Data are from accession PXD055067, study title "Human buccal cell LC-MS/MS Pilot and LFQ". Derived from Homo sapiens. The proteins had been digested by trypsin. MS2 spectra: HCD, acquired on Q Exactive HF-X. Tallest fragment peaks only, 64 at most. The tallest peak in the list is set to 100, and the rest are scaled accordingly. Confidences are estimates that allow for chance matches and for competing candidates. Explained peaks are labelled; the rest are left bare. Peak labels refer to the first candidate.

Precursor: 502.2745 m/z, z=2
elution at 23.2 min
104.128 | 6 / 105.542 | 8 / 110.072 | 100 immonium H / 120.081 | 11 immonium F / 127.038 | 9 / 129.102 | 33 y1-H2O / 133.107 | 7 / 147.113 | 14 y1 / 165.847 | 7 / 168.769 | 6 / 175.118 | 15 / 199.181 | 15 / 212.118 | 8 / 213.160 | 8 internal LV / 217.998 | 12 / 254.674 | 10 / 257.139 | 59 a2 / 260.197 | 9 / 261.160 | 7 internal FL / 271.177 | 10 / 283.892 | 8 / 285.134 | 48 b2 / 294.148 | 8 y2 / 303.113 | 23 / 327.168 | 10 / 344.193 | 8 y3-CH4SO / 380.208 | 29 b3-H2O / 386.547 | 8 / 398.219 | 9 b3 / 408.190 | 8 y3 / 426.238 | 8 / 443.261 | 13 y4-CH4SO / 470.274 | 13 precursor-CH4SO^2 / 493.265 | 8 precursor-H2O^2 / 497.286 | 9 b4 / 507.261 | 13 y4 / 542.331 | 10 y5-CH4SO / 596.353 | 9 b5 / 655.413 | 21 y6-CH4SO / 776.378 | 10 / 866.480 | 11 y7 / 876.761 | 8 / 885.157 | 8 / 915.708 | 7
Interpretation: HFLVVNM[Oxidation]K
Certainty: 99%
Chemical formula: C46H74N12O11S | Intensity explained: 68% | Cleavages seen: 7 of 7 | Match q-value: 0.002 | Source protein: Phosphatidylethanolamine-binding protein 1 (PEBP1, P30086) | Residues the ladder does not order: none